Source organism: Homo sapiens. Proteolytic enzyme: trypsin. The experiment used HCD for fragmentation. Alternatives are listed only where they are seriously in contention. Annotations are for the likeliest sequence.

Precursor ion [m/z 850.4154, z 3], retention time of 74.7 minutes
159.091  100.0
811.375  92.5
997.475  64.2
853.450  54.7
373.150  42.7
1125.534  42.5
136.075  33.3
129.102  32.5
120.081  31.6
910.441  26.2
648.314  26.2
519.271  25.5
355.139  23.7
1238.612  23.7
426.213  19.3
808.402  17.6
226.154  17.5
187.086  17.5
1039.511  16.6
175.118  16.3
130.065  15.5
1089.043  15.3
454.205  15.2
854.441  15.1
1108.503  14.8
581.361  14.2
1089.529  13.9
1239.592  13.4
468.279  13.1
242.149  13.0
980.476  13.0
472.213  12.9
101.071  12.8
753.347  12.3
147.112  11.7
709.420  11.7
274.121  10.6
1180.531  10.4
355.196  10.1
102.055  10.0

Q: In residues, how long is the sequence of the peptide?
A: Peptide length = 21 residues.

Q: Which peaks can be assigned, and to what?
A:
ion	m/z
y1	175.118
y4	519.271
y5	648.314
y6	811.375
y7	910.441
y8	997.475
y9	1125.534
y10	1238.612
y14²⁺	853.450
y17²⁺	1039.511
y18²⁺	1089.043
b3	373.150
b4	472.213
y9-NH3	1108.503
b3-H2O	355.139
b4-H2O	454.205
b10-H2O	1180.531
a1	102.055
PK internal	226.154
LQ internal	242.149
C(cam)I internal	274.121
PKE internal	355.196
PKEI internal	468.279
PKEIL internal	581.361
PKEILQ internal	709.420
Imm-Q	101.071
Imm-Y	136.075
Imm-W	159.091

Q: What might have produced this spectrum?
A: EGWVEQDPKEILQSVYEC(cam)IAR
Assignment confidence: 99%

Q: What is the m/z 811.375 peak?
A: The peak at m/z 811.375 is assigned to y6, which represents the last 6 residues (YECIAR), charge 1+.

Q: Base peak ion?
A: The ion Imm-W accounts for m/z 159.091: the immonium ion of tryptophan.

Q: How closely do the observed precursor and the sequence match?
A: theoretical_mz=850.4162; error=-0.9 ppm.